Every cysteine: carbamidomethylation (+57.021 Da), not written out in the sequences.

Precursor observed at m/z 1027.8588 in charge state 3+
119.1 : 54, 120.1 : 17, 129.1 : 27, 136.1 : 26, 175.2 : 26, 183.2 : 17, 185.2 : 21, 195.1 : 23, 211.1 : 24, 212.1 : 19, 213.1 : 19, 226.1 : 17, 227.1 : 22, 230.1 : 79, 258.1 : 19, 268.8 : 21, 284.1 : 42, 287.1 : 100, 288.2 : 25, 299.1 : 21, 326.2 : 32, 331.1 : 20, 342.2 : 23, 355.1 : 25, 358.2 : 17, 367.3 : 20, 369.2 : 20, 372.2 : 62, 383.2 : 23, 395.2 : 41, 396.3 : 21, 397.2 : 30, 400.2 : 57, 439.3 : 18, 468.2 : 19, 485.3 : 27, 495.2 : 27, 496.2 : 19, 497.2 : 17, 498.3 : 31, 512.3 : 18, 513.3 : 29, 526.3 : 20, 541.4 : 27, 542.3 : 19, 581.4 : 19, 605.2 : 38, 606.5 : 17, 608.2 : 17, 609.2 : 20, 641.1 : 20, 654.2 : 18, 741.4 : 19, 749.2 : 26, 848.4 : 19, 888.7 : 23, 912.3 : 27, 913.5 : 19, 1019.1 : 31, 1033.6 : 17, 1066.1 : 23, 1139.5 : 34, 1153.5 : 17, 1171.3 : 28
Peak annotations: y3 395.2; y5 605.2; y7 749.2; y8 912.3; y10 1153.5; y17²⁺ 1066.1; y19²⁺ 1171.3; b2 230.1; b3 287.1; b4 400.2; b5 513.3; b7 741.4; y1-H2O 129.1; b2-NH3 213.1; b4-NH3 383.2; b5-H2O 495.2; a4 372.2; a5 485.3; Imm-Y 136.1; y8+i 913.5
Best hit: TQGLLLDPIWEQENYKLQYGSPIM(+15.99)TK [90%]
Mods: oxidation on M24 | Calculated mass: 3080.5529 Da | From protein: Putative major capsid protein (SPN3US_0075, G5DEG8) | Residues: 448-473 | Organism: Salmonella phage | Observed mass: 3080.555 Da

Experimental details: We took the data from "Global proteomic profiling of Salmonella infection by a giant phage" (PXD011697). Sample organism: Salmonella phage SPN3US. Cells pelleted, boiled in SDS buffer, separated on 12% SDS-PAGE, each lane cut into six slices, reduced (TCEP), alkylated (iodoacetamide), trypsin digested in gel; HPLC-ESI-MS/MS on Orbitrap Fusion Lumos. Recorded for this sample: material: cells; medium: M9CA medium with glucose. Proteolysis was carried out with trypsin. Instrument for these spectra: Orbitrap Fusion Lumos. Fragment m/z values are accurate only to about 0.5.